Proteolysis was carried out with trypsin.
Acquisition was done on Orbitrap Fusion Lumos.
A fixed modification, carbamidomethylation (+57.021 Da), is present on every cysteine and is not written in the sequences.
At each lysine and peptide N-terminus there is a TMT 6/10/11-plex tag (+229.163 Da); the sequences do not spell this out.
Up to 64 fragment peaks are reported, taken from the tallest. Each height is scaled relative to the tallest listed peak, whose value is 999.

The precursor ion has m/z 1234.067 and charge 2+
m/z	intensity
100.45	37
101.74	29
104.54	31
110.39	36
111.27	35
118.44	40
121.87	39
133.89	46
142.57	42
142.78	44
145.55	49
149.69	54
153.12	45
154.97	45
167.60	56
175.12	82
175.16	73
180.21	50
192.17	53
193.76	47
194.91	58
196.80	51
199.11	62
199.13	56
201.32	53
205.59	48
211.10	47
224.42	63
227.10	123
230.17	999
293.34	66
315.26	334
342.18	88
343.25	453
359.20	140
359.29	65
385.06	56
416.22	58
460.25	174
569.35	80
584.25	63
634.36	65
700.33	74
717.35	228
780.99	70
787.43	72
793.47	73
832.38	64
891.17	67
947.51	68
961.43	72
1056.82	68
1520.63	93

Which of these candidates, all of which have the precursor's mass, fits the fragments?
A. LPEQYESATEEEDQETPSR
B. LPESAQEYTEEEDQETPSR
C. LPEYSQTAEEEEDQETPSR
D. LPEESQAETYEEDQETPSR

LPEYSQTAEEEEDQETPSR (C). How many b and y ions does each candidate match? 8 for A, 8 for B, 10 for C and 8 for D.

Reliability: confident, 99%
Ion assignments:
  175.12 y(1)
  359.20 y(3)
  460.25 y(4)
  717.35 y(6)
  832.38 y(7)
  961.43 y(8)
  1520.63 y(13)
  343.25 b(1)
  569.35 b(3)
  947.51 b(6)
  342.18 y(3)-NH3
  700.33 y(6)-NH3
  315.26 a(1)
  230.17 tag ion